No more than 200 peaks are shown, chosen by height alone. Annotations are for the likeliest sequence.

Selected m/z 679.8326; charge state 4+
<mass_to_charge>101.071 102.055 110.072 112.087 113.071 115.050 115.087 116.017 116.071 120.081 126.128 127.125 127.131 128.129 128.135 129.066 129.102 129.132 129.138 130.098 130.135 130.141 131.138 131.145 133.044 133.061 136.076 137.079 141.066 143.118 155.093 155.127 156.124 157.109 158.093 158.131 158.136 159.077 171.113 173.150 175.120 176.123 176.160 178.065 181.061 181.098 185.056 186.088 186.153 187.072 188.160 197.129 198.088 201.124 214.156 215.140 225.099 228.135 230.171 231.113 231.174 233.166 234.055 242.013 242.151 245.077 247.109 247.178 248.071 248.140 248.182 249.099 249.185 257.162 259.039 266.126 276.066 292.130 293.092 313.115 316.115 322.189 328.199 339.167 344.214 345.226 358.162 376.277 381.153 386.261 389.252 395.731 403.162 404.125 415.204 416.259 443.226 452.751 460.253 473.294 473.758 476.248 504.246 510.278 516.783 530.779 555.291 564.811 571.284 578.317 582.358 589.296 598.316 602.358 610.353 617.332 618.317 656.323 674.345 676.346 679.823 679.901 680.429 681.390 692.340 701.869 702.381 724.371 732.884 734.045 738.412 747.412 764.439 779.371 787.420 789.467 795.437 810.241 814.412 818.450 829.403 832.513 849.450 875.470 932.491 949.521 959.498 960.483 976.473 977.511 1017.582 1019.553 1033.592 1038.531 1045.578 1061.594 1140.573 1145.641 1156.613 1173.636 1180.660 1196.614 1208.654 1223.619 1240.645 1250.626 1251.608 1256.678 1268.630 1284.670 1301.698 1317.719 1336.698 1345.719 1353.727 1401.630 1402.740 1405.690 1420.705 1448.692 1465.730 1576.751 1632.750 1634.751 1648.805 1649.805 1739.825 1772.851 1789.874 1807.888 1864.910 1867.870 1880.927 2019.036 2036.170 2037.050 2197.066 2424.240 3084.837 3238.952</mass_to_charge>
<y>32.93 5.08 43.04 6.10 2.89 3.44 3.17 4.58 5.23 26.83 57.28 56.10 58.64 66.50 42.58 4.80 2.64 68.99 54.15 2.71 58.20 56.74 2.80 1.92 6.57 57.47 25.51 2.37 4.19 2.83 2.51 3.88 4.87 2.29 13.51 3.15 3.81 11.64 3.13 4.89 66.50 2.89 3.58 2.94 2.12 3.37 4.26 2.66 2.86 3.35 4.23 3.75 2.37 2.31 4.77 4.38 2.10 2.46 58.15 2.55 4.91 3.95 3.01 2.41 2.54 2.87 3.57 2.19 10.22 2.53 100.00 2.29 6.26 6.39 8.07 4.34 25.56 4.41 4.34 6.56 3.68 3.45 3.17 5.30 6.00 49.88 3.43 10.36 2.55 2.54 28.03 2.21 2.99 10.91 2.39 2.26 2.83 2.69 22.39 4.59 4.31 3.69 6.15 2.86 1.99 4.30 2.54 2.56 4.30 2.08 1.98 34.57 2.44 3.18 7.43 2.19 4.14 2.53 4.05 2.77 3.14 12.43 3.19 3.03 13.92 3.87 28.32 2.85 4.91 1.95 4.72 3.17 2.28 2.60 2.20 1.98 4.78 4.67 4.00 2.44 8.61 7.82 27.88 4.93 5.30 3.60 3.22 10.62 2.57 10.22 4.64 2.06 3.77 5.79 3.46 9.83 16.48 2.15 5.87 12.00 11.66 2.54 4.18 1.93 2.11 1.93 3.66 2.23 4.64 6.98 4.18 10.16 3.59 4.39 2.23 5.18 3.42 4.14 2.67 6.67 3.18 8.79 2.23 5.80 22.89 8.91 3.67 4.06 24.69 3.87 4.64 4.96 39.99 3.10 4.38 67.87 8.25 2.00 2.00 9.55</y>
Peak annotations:
- 129.132: reporter
- 128.129: reporter
- 175.120: y1
- 127.131: reporter
- 130.135: reporter
- 230.171: whole tag
- 126.128: reporter
- 130.141: reporter
- 127.125: reporter
- 129.138: reporter
- 345.226: y3
- 110.072: H immonium
- 128.135: reporter
- 589.296: y5
- 101.071: Q immonium
- 702.381: y6
- 849.450: y7
- 120.081: F immonium
- 276.066: b2
- 136.076: Y immonium
- 460.253: y4
- 1140.573: y9
- 158.093: y1-NH3
- 404.125: b3
- 960.483: y8-NH3
- 248.071: a2
- 977.511: y8
- 1576.751: b11
- 610.353: int(HK[TMT6plex]D)
- 1448.692: b10
- 133.044: C(cam) immonium
- 257.162: y2-NH3
- 112.087: R-NH3 immonium
- 102.055: E immonium
- 1867.870: b13
- 231.174: whole tag isotope
- 738.412: int(K[TMT6plex]DHQ)
- 1268.630: y10
- 571.284: y5-H2O
- 1405.690: y11
- 316.115: int(EDA)
- 1739.825: b12
- 1251.608: y10-NH3
- 358.162: int(LED)
- 959.498: y8-H2O
- 328.199: y3-NH3
- 747.412: int(HK[TMT6plex]DH)
- 681.390: int(AHK[TMT6plex]D)
- 176.123: y1 isotope
- 443.226: y4-NH3
- 131.138: reporter
- 1420.705: a10
- 381.153: int(DHQ)
- 1196.614: b8
- 656.323: b9^2+
- 137.079: Y immonium isotope
- 157.109: y1-H2O
- 2424.240: y18-NH3
- 734.045: y16^3+
- 1250.626: y10-H2O
- 131.145: reporter
Assignment: DC[Carbamidomethyl]QLNAHK[TMT6plex]DHQYQFLEDAVR
Probability: 99%
Theoretical neutral mass: 2715.3026 Da
Error: -0.5 ppm
Share of listed intensity explained: 56%
Bond coverage: 14 of 19
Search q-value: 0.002
Protein: Transcription intermediary factor 1-beta (TRIM28, Q13263)
Protein's organism: Homo sapiens
Observed mass: 2715.301 Da
Order not fixed by the main ion series: D1-C2, N5-K8, A18-V19

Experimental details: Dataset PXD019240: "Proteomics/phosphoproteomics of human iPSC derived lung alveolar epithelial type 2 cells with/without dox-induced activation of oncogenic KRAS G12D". Organism of origin: Homo sapiens. Sample conditions: strain: iPSC line with NKX2-1 GFP and SFTPC tdTomato reporters; material: iPSC-derived alveolar epithelial type 2 cells; genotype: doxycycline-inducible KRAS G12D in AAVS1; extract: whole proteome; tmt mix: doxycycline vs vehicle. Proteolysis: trypsin. Acquisition instrument: Q Exactive HF-X. Note that fragments of known charge are reported as if singly charged.